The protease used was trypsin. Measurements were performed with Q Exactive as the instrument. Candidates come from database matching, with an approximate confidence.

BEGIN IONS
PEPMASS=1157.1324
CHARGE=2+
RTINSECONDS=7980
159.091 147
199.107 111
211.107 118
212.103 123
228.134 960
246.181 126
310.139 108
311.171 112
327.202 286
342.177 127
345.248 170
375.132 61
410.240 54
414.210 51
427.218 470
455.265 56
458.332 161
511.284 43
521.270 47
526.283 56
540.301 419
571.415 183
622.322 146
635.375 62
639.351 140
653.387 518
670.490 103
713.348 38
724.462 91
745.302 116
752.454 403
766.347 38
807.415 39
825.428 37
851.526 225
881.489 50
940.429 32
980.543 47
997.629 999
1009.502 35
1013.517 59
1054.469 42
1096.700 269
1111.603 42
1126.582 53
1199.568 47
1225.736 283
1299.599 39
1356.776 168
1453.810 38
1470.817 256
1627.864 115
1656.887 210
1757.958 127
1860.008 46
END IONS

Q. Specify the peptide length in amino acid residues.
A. Residues: 20.

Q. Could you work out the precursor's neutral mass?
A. Multiplying (m/z − 1.00728) by 2 gives a neutral mass of 2312.250 Da.

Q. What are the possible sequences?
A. {"LNVQTTWNMEVPTEVLLVVK": "99%"}

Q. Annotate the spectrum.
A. 246.181 (y2), 345.248 (y3), 458.332 (y4), 571.415 (y5), 670.490 (y6), 997.629 (y9), 1096.700 (y10), 1225.736 (y11), 1356.776 (y12), 1470.817 (y13), 1656.887 (y14), 1757.958 (y15), 228.134 (b2), 327.202 (b3), 455.265 (b4), 1453.810 (y13-17), 211.107 (b2-17), 639.351 (b6-18), 825.428 (b7-18), 1299.599 (b11-17), 199.107 (int PT), 342.177 (int NVQ), 375.132 (int NME), 427.218 (int EVPT), 540.301 (int PTEVL), 653.387 (int PTEVLL), 159.091 (immonium W)

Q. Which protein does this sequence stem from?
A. Apolipoprotein B-100 (LOC106571178, A0A1S3M854), residues 2972 to 2991.

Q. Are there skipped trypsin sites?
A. The peptide contains none.

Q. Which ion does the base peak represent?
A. The ion y9 gives the peak at m/z 997.629; it corresponds to the last 9 residues (PTEVLLVVK), charge 1+.

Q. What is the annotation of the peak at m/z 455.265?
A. At m/z 455.265: b4, corresponding to the first 4 residues (LNVQ), charge 1+.